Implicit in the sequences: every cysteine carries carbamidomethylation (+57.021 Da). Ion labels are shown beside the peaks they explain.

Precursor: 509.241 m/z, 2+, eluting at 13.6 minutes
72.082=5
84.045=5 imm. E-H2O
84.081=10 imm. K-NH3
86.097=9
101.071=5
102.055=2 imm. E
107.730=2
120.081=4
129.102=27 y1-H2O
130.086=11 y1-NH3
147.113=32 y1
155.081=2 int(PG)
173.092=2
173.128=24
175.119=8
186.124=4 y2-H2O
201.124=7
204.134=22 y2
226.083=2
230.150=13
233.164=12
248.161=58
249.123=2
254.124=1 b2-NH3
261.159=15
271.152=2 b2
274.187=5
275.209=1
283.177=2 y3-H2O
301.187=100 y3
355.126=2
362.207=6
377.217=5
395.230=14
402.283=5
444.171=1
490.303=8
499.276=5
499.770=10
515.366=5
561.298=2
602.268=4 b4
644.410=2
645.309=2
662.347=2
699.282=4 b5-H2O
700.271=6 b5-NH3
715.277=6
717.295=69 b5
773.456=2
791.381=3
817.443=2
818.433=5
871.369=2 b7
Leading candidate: NRW[Oxidation]EDPGK
Certainty: more likely than not, 75%
Neutral mass: 1016.467 Da

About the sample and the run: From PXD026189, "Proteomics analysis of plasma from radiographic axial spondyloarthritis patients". Organism: Homo sapiens. Recorded for this sample: material: depleted plasma; time: baseline; treatment: none (pre-treatment); clinical group: axial spondyloarthritis, non-responder. Digestion of the proteins employed trypsin. Data acquired on Q Exactive HF.